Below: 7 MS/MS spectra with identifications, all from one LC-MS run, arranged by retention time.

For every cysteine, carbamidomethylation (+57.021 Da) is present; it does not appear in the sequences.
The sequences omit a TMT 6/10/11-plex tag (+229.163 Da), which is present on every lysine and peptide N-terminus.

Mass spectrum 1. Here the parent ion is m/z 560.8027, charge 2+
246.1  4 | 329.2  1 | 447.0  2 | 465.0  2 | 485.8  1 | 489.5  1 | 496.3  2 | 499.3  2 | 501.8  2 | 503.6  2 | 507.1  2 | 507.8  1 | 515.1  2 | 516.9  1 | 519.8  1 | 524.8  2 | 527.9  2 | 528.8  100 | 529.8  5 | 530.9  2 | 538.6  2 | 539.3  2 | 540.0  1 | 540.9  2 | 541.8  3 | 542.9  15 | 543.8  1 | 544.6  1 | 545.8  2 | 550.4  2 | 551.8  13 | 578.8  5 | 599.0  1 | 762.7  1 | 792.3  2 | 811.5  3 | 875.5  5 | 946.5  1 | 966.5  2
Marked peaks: {"y2": 246.1, "parent-H2O++": 551.8, "y7": 792.3, "b6": 875.5}
Candidates, best first:
  VVGNM(+15.99)EAR - 90%
Monoisotopic mass: 1119.5909 Da
Error: -0.1 ppm
Matched intensity: 12%
Residues whose order the peaks leave open: V2-E6, A7-R8

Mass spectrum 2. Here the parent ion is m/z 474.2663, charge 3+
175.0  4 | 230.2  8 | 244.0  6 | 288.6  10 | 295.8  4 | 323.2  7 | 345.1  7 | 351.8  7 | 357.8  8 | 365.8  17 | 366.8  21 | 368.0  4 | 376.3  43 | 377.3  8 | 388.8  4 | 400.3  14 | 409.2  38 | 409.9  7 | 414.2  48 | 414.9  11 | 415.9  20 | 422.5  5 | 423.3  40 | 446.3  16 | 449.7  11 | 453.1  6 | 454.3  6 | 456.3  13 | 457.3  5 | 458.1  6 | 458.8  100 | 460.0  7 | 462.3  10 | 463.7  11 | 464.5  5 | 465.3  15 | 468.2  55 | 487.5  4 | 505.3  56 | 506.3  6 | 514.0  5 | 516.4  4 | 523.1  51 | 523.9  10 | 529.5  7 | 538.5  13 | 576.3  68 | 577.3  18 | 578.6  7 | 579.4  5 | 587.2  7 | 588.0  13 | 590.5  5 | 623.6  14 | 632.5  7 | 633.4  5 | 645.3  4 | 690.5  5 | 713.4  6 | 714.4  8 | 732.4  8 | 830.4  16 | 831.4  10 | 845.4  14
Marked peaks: {"y3++": 288.6, "b3++": 323.2, "b4-H2O++": 357.8, "b4++": 366.8, "y1": 376.3, "y1 isotope": 377.3, "y5++": 388.8, "b5-H2O++": 414.2, "b5++": 423.3, "y6++": 446.3, "b6++": 458.8, "parent-H2O+++": 468.2, "y2": 505.3, "y2 isotope": 506.3, "b7++": 523.1, "y3": 576.3, "y3 isotope": 577.3, "b3": 645.3, "b4": 732.4, "b5": 845.4}
Candidates, best first:
  HYDSIAEK - 99%
Monoisotopic mass: 1419.7764 Da
Error: +0.5 ppm
Matched intensity: 60%
Residues whose order the peaks leave open: H1-Y2

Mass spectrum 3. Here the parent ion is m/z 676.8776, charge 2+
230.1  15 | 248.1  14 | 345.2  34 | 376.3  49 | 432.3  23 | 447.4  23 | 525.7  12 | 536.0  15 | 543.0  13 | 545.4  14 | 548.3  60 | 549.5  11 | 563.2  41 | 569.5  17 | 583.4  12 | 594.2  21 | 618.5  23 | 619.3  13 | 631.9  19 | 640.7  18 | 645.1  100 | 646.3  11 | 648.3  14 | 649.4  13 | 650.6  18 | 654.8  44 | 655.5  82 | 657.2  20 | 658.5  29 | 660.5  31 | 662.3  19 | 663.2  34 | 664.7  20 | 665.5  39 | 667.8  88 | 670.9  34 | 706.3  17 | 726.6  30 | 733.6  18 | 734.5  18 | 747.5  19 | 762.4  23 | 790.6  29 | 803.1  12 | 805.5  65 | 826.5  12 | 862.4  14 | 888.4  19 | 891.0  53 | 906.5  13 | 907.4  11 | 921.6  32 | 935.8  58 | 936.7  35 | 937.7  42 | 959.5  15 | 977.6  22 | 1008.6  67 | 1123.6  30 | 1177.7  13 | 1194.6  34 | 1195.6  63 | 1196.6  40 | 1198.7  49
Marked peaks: {"b1": 345.2, "y1": 376.3, "b2": 432.3, "y2": 447.4, "b3-H2O": 545.4, "y3": 548.3, "y3 isotope": 549.5, "b3": 563.2, "a4": 648.3, "parent-H2O++": 667.8, "y5": 790.6, "b5": 805.5, "b6-H2O": 888.4, "b6": 906.5, "y6": 921.6, "b7-H2O": 959.5, "b7": 977.6, "y7": 1008.6}
Candidates, best first:
  DSMLETAK - 99%
Monoisotopic mass: 1351.7423 Da
Error: -1.2 ppm
Matched intensity: 33%
Residues whose order the peaks leave open: L4-E5

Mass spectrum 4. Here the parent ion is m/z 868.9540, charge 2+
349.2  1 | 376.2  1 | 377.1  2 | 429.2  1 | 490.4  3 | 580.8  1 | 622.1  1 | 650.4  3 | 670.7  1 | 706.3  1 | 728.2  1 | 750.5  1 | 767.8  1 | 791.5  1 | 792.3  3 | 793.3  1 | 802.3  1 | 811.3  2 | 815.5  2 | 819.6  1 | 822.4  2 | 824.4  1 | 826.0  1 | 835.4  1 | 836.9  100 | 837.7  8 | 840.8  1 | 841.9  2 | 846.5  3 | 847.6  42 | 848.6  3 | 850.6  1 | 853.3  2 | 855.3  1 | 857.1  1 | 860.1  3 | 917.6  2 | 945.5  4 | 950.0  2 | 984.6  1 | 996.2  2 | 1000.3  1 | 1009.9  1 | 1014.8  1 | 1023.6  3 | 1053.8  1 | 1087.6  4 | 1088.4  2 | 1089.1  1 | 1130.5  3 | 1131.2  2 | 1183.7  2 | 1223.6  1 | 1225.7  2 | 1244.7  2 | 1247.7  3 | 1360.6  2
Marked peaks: {"b1": 377.1, "b2": 490.4, "b3": 650.4, "y7": 792.3, "y7 isotope": 793.3, "b5": 846.5, "parent-H2O++": 860.1, "b6": 945.5, "y10": 1087.6, "y10 isotope": 1088.4, "y11": 1247.7, "y12": 1360.6}
Candidates, best first:
  FICPVVGLEM(+15.99)NGR - 90%
Monoisotopic mass: 1735.8952 Da
Error: -1.0 ppm
Matched intensity: 14%
Residues whose order the peaks leave open: P4-V5, G7-R13

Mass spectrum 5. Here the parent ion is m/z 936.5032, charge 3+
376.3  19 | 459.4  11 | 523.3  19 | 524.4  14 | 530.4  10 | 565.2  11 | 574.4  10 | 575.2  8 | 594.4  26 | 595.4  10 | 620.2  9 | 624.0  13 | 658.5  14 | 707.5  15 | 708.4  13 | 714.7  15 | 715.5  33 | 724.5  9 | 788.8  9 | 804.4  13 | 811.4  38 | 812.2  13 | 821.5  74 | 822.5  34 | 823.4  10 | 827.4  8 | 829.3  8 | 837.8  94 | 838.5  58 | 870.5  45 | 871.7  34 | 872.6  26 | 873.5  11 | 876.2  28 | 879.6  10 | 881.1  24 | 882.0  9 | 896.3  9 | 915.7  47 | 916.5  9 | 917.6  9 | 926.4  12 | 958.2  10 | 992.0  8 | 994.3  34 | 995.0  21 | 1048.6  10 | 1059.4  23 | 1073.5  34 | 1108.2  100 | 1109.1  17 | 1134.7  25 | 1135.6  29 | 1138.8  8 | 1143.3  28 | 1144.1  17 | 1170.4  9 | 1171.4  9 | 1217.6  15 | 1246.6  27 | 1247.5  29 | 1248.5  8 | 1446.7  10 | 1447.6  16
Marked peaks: {"y1": 376.3, "y2": 523.3, "y3": 594.4, "y3 isotope": 595.4, "b3": 620.2, "b10-H2O++": 658.5, "y4": 707.5, "b5": 804.4, "y5": 821.5, "y5 isotope": 822.5, "b13++": 837.8, "b16++": 994.3, "y8": 1134.7, "b19++": 1143.3, "b9": 1246.6, "b11": 1446.7}
Candidates, best first:
  QDM(+15.99)PSEDVVSLQVSLINLAM(+15.99)K - 99%
Monoisotopic mass: 2806.4862 Da
Error: +0.6 ppm
Matched intensity: 33%
Residues whose order the peaks leave open: Q1-M3, P4-S5, E6-V9, S10-L11, Q12-V13, S14-I16

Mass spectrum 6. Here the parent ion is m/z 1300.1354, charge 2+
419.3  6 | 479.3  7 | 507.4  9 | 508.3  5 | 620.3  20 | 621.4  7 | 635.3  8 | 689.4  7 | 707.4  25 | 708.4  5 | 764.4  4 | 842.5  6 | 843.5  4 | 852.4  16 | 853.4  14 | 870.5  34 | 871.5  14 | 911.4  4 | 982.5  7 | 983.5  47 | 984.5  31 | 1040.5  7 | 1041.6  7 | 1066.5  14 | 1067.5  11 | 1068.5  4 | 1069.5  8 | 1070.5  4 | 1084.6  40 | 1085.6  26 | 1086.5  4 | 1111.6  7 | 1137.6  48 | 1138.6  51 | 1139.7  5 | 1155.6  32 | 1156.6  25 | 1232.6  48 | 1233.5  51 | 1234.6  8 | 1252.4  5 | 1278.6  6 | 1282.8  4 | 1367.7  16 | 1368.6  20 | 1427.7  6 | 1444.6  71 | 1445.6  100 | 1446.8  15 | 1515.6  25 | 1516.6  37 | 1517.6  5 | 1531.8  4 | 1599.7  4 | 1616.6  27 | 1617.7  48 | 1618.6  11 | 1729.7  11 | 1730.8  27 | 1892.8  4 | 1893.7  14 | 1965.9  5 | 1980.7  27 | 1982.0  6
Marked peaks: {"y3": 419.3, "a2": 479.3, "b2": 507.4, "b3": 620.3, "b3 isotope": 621.4, "y5": 635.3, "b4-H2O": 689.4, "b4": 707.4, "b4 isotope": 708.4, "y6": 764.4, "a5": 842.5, "b5-H2O": 852.4, "b5": 870.5, "b5 isotope": 871.5, "y7": 911.4, "y8": 982.5, "b6": 983.5, "b6 isotope": 984.5, "b7-H2O": 1066.5, "y9": 1069.5, "y9 isotope": 1070.5, "b7": 1084.6, "b7 isotope": 1085.6, "b8-H2O": 1137.6, "b8-NH3": 1138.6, "b8-NH3 isotope": 1139.7, "b8": 1155.6, "b8 isotope": 1156.6, "y10": 1232.6, "b10": 1367.7, "y12-NH3": 1427.7, "y12": 1444.6, "y13": 1515.6, "y14": 1616.6, "b12": 1617.7, "b12 isotope": 1618.6, "y15": 1729.7, "y16": 1892.8}
Candidates, best first:
  NYLSYLTAPDYSAFETDIMR - 99%
Monoisotopic mass: 2598.2515 Da
Error: +1.8 ppm
Matched intensity: 66%
Residues whose order the peaks leave open: N1-Y2, P9-D10, T16-D17, I18-R20

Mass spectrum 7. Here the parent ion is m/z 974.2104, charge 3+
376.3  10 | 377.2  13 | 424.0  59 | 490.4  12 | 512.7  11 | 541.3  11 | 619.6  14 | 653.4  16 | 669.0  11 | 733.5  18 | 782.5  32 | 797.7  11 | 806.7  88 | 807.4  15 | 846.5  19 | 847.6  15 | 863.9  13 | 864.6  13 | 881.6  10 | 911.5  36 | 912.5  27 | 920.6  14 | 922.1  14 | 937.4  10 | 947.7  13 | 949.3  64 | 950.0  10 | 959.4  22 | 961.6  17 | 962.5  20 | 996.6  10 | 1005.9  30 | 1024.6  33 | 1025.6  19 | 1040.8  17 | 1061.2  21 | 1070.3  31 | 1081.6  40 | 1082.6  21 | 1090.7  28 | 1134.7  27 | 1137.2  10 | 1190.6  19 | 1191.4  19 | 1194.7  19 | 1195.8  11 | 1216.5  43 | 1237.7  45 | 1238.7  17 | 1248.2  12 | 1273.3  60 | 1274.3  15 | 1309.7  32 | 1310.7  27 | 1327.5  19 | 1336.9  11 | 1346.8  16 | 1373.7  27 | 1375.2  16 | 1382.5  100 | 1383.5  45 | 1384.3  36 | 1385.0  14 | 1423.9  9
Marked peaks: {"y1": 376.3, "b1": 377.2, "y3++": 424.0, "b2": 490.4, "y6++": 619.6, "b3": 653.4, "y7++": 669.0, "y2": 733.5, "b4": 782.5, "y10-H2O++": 797.7, "y10++": 806.7, "y3": 846.5, "y11++": 863.9, "b5": 911.5, "y12++": 920.6, "y13++": 949.3, "y4": 961.6, "a6 or y14-H2O++": 996.6, "y14++": 1005.9, "b6": 1024.6, "b6 isotope": 1025.6, "y15++": 1070.3, "b7": 1081.6, "b7 isotope": 1082.6, "y5": 1090.7, "y16++": 1134.7, "b8": 1194.7, "b8 isotope": 1195.8, "y17++": 1216.5, "y6": 1237.7, "y6 isotope": 1238.7, "b18++": 1273.3, "b9": 1309.7, "b9 isotope": 1310.7, "y7": 1336.9, "y8": 1423.9}
Candidates, best first:
  FLYEELGLDSTSVFEDLKK - 99%
Monoisotopic mass: 2919.6090 Da
Error: +0.1 ppm
Matched intensity: 62%
Residues whose order the peaks leave open: S10-T11

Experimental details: Sample source (organism): Homo sapiens. Sample conditions: fraction: 18. Proteins were subjected to digestion with trypsin. Instrument: Orbitrap Fusion Lumos (fragmentation by CID). MS2 resolution: low (0.5 m/z tolerance).